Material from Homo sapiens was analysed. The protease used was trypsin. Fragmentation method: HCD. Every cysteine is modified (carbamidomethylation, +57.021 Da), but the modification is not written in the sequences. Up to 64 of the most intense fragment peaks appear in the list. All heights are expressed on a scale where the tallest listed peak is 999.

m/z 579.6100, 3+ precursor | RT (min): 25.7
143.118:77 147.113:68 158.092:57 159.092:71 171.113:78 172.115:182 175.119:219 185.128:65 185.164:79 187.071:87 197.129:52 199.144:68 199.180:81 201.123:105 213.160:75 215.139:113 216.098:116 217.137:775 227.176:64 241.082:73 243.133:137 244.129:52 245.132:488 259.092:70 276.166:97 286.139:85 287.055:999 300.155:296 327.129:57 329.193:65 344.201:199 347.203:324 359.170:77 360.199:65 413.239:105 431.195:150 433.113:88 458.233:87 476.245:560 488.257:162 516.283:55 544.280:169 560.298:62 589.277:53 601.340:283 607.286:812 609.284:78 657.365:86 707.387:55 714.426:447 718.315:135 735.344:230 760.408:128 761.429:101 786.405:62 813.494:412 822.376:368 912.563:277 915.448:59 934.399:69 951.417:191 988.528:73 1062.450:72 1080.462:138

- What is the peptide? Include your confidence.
  MLGELLEESQMEATR
Probability correct: 0.99
Competing matches: none found

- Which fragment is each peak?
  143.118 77 int LG-CO
147.113 68 ?
158.092 57 y1-NH3
159.092 71 ?
171.113 78 int LG
172.115 182 ?
175.119 219 y1
185.128 65 ?
185.164 79 ?
187.071 87 int GE
197.129 52 ?
199.144 68 ?
199.180 81 int LL-CO
201.123 105 ?
213.160 75 ?
215.139 113 int EL-CO
216.098 116 int SQ
217.137 775 a2
227.176 64 int LL
241.082 73 int EE-H2O
243.133 137 int EL
244.129 52 ?
245.132 488 b2
259.092 70 int EE
276.166 97 y2
286.139 85 ?
287.055 999 ?
300.155 296 int LGE
327.129 57 ?
329.193 65 y3-H2O
344.201 199 ?
347.203 324 y3
359.170 77 y6-H2O^2
360.199 65 ?
413.239 105 int LGEL
431.195 150 b4
433.113 88 ?
458.233 87 y4-H2O
476.245 560 y4
488.257 162 ?
516.283 55 a5
544.280 169 b5
560.298 62 ?
589.277 53 y5-H2O
601.340 283 ?
607.286 812 y5
609.284 78 ?
657.365 86 b6
707.387 55 ?
714.426 447 ?
718.315 135 y6-NH3
735.344 230 y6
760.408 128 ?
761.429 101 ?
786.405 62 b7
813.494 412 ?
822.376 368 y7
912.563 277 ?
915.448 59 b8
934.399 69 y8-NH3
951.417 191 y8
988.528 73 ?
1062.450 72 y9-H2O
1080.462 138 y9

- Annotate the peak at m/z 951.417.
  At m/z 951.417 the ion is y8, which denotes the last 8 residues (ESQMEATR), charge 1+.